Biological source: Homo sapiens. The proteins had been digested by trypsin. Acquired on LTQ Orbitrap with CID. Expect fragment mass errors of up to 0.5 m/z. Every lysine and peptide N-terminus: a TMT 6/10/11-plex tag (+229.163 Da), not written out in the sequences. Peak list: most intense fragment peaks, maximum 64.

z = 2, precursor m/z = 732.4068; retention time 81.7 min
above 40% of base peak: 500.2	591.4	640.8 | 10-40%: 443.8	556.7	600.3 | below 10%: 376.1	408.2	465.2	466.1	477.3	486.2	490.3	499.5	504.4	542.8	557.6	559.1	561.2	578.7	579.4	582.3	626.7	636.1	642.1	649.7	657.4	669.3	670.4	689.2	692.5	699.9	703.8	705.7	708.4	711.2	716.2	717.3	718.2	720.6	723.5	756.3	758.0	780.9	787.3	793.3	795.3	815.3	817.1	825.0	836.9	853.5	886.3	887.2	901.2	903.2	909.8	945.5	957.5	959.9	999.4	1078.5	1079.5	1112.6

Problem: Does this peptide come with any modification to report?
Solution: No, nothing to report.

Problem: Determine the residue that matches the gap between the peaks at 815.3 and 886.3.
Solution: The gap comes to 71.0. The residue that fits is alanine (A), residue mass 71.0.

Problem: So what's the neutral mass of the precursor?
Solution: First m/z − 1.00728, then × 2: 1462.799 Da.

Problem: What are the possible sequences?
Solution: FSDHVALLSVF [98%]

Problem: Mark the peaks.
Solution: b5 = 815.3 | b6 = 886.3 | b7 = 999.4 | b7^2 = 500.2 | b8 = 1112.6 | b8^2 = 556.7 | b9^2 = 600.3 | b3-H2O = 561.2 | b9-H2O^2 = 591.4 | b10-H2O^2 = 640.8 | p-H2O^2 = 723.5 | b6 13C = 887.2

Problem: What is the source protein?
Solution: ATP-dependent RNA helicase A (DHX9, Q08211), residues 912 to 922.

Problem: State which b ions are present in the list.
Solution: b5, b6, b7, b8 and b9.

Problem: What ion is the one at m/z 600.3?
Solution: Peak m/z 600.3 -> b9^2: the first 9 residues (FSDHVALLS), charge 2+.